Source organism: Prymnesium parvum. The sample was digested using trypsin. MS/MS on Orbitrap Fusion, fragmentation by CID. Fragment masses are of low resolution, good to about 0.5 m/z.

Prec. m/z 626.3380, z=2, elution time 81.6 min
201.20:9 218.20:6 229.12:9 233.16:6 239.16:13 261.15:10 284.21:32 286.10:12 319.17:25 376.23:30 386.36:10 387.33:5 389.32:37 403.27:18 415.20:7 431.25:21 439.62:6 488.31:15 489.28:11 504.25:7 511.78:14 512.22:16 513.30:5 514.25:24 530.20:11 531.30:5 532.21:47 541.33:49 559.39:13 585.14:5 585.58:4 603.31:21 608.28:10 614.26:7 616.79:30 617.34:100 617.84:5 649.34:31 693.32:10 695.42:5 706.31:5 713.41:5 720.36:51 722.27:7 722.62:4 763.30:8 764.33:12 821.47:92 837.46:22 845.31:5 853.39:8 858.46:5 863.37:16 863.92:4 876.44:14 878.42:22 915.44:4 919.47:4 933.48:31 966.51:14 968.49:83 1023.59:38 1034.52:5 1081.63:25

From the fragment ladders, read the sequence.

Precursor neutral mass is 1250.661 Da (m/z 626.3380, charge state 2+).

y-ion ladder, read starting at the C-terminus, from H2O plus a proton (19.018):
y2 218.20: +199.18 = a gap that may be A + K/Q (this step gives no order)
y3 319.17: +100.97 = T
y4 376.23: +57.06 = G
y5 489.28: +113.05 = L/I
y6 649.34: +160.06 = C(+57.02)
y7 720.36: +71.02 = A
y8 821.47: +101.11 = T
y9 968.49: +147.02 = F
y10 1081.63: +113.14 = L/I
Last y ion to MH+: 170.04 = a gap that may be A + V, or G + L/I (this step gives no order)

Stepping through the b ions from the N-terminus, beginning from a proton (1.007):
b? 284.21: +283.20 = a gap that may be P + W (this step gives no order)
b? 431.25: +147.04 = F
b? 532.21: +100.96 = T
b? 603.31: +71.10 = A
b? 763.30: +159.99 = C(+57.02)
b? 876.44: +113.14 = L/I
b? 933.48: +57.04 = G
b? 1034.52: +101.04 = T
Going from the last b ion to the whole peptide (MH+ minus water): 199.14 = a gap that may be A + K/Q (this step gives no order)

So far the sequence reads <170.04>LFTAC(+57.02)LGT<199.18>, with masses in place of the unread parts. L = Leu or Ile.

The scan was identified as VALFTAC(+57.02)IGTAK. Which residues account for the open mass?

VA weighs 170.106, for the gap of 170.04.
AK weighs 199.132, for the gap of 199.18.
The whole peptide comes to 1250.669 Da, against 1250.661 measured.

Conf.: 99%
Assignments:
218.20: y2
319.17: y3
376.23: y4
489.28: y5
649.34: y6
720.36: y7
821.47: y8
968.49: y9
1081.63: y10
541.33: y10++
284.21: b3
431.25: b4
532.21: b5
603.31: b6
763.30: b7
876.44: b8
933.48: b9
1034.52: b10
201.20: y2-NH3
514.25: b5-H2O
858.46: b8-H2O
915.44: b9-H2O
403.27: a4
504.25: a5
617.34: p-H2O++